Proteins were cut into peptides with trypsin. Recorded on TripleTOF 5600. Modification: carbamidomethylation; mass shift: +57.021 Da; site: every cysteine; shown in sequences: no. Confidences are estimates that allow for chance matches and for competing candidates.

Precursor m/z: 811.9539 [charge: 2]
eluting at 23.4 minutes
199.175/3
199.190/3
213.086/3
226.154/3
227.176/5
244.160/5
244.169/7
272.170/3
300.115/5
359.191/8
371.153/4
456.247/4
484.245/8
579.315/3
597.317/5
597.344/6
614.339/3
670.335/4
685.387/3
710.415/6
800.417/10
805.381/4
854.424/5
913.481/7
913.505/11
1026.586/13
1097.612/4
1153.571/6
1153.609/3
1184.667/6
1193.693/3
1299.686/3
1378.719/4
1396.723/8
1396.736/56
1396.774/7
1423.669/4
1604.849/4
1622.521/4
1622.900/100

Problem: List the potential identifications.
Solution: ILPDSAIIDAAIADPK
Estimated probability: 99%
Next best: none

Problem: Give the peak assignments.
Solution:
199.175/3 [?]
199.190/3 [?]
213.086/3 [int PD]
226.154/3 [y2-H2O]
227.176/5 [b2]
244.160/5 [?]
244.169/7 [y2]
272.170/3 [?]
300.115/5 [?]
359.191/8 [y3]
371.153/4 [?]
456.247/4 [?]
484.245/8 [int PDSAI]
579.315/3 [b6-H2O]
597.317/5 [b6]
597.344/6 [?]
614.339/3 [y6]
670.335/4 [?]
685.387/3 [y7]
710.415/6 [b7]
800.417/10 [y8]
805.381/4 [?]
854.424/5 [?]
913.481/7 [?]
913.505/11 [y9]
1026.586/13 [y10]
1097.612/4 [y11]
1153.571/6 [?]
1153.609/3 [?]
1184.667/6 [y12]
1193.693/3 [b12]
1299.686/3 [y13]
1378.719/4 [y14-H2O]
1396.723/8 [?]
1396.736/56 [y14]
1396.774/7 [?]
1423.669/4 [?]
1604.849/4 [?]
1622.521/4 [?]
1622.900/100 [p]